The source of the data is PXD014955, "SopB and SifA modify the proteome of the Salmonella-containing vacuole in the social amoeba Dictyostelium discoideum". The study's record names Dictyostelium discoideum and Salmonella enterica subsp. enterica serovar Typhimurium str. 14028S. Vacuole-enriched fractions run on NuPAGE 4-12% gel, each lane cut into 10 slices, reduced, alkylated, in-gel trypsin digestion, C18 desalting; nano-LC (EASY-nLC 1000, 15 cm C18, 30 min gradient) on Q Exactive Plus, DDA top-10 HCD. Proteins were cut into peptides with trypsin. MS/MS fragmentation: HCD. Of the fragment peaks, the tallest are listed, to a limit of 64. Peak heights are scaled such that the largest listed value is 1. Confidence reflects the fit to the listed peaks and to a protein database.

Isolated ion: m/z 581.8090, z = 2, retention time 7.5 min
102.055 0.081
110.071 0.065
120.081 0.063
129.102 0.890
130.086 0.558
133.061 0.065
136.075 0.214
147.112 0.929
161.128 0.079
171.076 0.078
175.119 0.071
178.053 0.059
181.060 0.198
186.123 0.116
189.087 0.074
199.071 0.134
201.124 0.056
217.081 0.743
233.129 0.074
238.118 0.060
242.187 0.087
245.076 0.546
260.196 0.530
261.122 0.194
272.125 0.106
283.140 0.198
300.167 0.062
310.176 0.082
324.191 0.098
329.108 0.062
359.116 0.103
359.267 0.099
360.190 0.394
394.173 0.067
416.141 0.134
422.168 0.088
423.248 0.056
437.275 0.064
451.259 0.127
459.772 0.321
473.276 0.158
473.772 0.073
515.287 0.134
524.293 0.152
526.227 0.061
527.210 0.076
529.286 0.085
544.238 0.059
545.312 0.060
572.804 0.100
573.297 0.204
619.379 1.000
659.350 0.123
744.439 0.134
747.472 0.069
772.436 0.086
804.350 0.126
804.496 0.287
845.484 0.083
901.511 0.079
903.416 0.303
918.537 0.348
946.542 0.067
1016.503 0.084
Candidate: DENGKPYVLK (near certain)
Modifications: none | Chemical formula: C52H83N13O17 | Theoretical neutral mass: 1161.6030 Da | Precursor error: +0.4 ppm | Matched intensity: 79% | Bonds covered: 8 of 9 | Measured neutral mass: 1161.603 Da | Residues the ladder does not order: P6-Y7
Annotation:
102.055 0.081 immonium E
110.071 0.065 ?
120.081 0.063 ?
129.102 0.890 y1-H2O
130.086 0.558 y1-NH3
133.061 0.065 ?
136.075 0.214 immonium Y
147.112 0.929 y1
161.128 0.079 ?
171.076 0.078 ?
175.119 0.071 ?
178.053 0.059 ?
181.060 0.198 ?
186.123 0.116 GK internal
189.087 0.074 ?
199.071 0.134 ?
201.124 0.056 ?
217.081 0.743 a2
233.129 0.074 PY-CO internal
238.118 0.060 ?
242.187 0.087 y2-H2O
245.076 0.546 b2
260.196 0.530 y2
261.122 0.194 PY internal
272.125 0.106 ?
283.140 0.198 ?
300.167 0.062 NGK internal
310.176 0.082 ?
324.191 0.098 ?
329.108 0.062 ?
359.116 0.103 b3
359.267 0.099 y3
360.190 0.394 PYV internal
394.173 0.067 ?
416.141 0.134 b4
422.168 0.088 ?
423.248 0.056 ?
437.275 0.064 ?
451.259 0.127 y8-NH3 2+
459.772 0.321 y8 2+
473.276 0.158 PYVL internal
473.772 0.073 ?
515.287 0.134 y9-H2O 2+
524.293 0.152 y9 2+
526.227 0.061 b5-H2O
527.210 0.076 b5-NH3
529.286 0.085 ?
544.238 0.059 b5
545.312 0.060 ?
572.804 0.100 precursor-H2O 2+
573.297 0.204 precursor-NH3 2+
619.379 1.000 y5
659.350 0.123 ?
744.439 0.134 ?
747.472 0.069 y6
772.436 0.086 ?
804.350 0.126 b7
804.496 0.287 y7
845.484 0.083 ?
901.511 0.079 y8-NH3
903.416 0.303 b8
918.537 0.348 y8
946.542 0.067 ?
1016.503 0.084 b9